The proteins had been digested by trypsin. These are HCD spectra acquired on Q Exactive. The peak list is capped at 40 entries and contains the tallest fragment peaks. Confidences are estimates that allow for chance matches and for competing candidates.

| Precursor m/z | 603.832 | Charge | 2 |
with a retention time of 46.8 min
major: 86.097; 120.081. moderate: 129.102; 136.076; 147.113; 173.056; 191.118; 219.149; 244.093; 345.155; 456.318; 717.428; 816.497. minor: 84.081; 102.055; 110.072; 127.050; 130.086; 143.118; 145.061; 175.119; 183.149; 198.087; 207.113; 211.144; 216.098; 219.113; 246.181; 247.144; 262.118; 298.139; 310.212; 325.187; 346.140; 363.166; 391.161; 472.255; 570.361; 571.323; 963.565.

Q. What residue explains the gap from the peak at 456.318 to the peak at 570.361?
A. The residue matching the gap of 114.043 is asparagine (N), residue mass 114.043.

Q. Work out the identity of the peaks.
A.
y1: 147.113
y2: 246.181
y4: 456.318
y5: 570.361
y6: 717.428
y7: 816.497
y8: 963.565
b2: 173.056
b3: 244.093
b4: 391.161
y1-H2O: 129.102
y1-NH3: 130.086
a2: 145.061
a3: 216.098
a4: 363.166
internal PL-CO: 183.149
internal AF-CO: 191.118
internal PL: 211.144
internal AF: 219.113
internal FV-CO: 219.149
internal FV: 247.144
internal FN: 262.118
internal PLV: 310.212
internal NPL: 325.187
internal FNPL: 472.255
immonium K-NH3: 84.081
immonium L/I: 86.097
immonium F: 120.081

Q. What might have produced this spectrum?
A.
1. GDAFVFNPLVK [0.99]

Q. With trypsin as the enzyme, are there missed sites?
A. No site was missed.

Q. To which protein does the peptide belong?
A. Methyl-coenzyme M reductase subunit alpha (mcrA, O27232, Methanothermobacter thermautotrophicus), residues 500 to 510.

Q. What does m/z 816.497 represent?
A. The signal at m/z 816.497 is annotated y7: the last 7 residues (VFNPLVK), charge 1+.

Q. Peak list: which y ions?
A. y1, y2, y4, y5, y6, y7 and y8.